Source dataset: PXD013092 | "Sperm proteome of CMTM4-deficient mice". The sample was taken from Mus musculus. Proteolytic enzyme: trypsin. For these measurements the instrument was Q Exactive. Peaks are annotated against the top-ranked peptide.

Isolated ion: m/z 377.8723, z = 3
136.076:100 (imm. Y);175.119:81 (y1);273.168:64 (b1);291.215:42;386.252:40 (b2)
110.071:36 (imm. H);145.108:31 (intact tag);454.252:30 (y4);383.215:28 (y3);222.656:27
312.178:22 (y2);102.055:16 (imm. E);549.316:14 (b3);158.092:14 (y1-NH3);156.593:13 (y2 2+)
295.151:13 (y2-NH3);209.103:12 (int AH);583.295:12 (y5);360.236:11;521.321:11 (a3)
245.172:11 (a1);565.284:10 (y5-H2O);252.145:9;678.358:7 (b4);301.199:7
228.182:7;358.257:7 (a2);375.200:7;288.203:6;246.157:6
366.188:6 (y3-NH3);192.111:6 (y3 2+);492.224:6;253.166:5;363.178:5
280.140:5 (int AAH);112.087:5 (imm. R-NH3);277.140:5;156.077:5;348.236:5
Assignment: (itraq4)-QLYEAAHR (99%)
Chemical formula: C47[13C]3H78N15[15N]O14
Calculated mass: 1130.5954 Da
Share of listed intensity explained: 79%
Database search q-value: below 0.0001
Precursor neutral mass: 1130.595 Da